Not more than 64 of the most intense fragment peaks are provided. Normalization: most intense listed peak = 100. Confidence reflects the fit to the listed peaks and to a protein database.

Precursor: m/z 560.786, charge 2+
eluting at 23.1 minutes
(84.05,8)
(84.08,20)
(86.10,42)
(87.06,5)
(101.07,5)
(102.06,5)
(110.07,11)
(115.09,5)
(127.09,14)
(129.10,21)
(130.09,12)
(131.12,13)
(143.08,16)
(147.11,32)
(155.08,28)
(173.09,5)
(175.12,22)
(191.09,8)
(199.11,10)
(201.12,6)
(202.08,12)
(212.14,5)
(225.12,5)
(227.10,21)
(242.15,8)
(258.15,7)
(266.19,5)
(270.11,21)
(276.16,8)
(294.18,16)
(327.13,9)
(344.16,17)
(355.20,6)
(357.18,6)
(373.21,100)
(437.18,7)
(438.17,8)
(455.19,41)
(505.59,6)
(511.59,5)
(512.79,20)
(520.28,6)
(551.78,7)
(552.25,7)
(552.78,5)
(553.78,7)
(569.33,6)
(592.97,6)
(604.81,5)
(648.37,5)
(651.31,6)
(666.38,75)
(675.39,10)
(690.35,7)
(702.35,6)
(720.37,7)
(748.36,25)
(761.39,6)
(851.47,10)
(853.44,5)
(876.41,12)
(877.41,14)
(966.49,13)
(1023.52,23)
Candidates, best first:
1. PGN[+0.9840]GQPPVPEK (confidence 0.99)
Intensity explained: 65% | Species: Homo sapiens | Neutral mass: 1119.557 Da | Order taken from the database: P7-V8
Peak assignments:
(84.05,8) imm(E-H2O)
(84.08,20) imm(K-NH3)
(86.10,42) ?
(87.06,5) ?
(101.07,5) imm(Q)
(102.06,5) imm(E)
(110.07,11) ?
(115.09,5) ?
(127.09,14) a_2
(129.10,21) y_1-H2O
(130.09,12) y_1-NH3
(131.12,13) ?
(143.08,16) ?
(147.11,32) y_1
(155.08,28) b_2
(173.09,5) ?
(175.12,22) ?
(191.09,8) ?
(199.11,10) PE-CO internal
(201.12,6) ?
(202.08,12) ?
(212.14,5) ?
(225.12,5) ?
(227.10,21) PE internal
(242.15,8) ?
(258.15,7) y_2-H2O
(266.19,5) ?
(270.11,21) b_3
(276.16,8) y_2
(294.18,16) PPV internal
(327.13,9) b_4
(344.16,17) ?
(355.20,6) y_3-H2O
(357.18,6) ?
(373.21,100) y_3
(437.18,7) b_5-H2O
(438.17,8) b_5-NH3
(455.19,41) b_5
(505.59,6) ?
(511.59,5) ?
(512.79,20) ?
(520.28,6) PPVPE internal
(551.78,7) prec-H2O²⁺
(552.25,7) b_6
(552.78,5) ?
(553.78,7) ?
(569.33,6) y_5
(592.97,6) ?
(604.81,5) ?
(648.37,5) y_6-H2O
(651.31,6) ?
(666.38,75) y_6
(675.39,10) ?
(690.35,7) ?
(702.35,6) ?
(720.37,7) a_8
(748.36,25) b_8
(761.39,6) ?
(851.47,10) y_8
(853.44,5) ?
(876.41,12) ?
(877.41,14) ?
(966.49,13) y_9
(1023.52,23) y_10

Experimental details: Derived from Homo sapiens. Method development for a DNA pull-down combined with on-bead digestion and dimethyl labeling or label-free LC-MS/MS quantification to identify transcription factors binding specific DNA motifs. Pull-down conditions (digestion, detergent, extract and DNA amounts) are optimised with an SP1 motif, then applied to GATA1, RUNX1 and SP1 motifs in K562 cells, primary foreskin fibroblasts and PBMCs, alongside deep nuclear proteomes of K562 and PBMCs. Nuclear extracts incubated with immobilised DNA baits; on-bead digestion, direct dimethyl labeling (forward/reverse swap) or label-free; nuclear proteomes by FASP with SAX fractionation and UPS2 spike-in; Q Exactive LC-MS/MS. Recorded for this sample: treatment: SP1 motif DNA; method: label-free; digestion: trypsin and LysC. The peptides result from digestion with trypsin. Fragmented using HCD.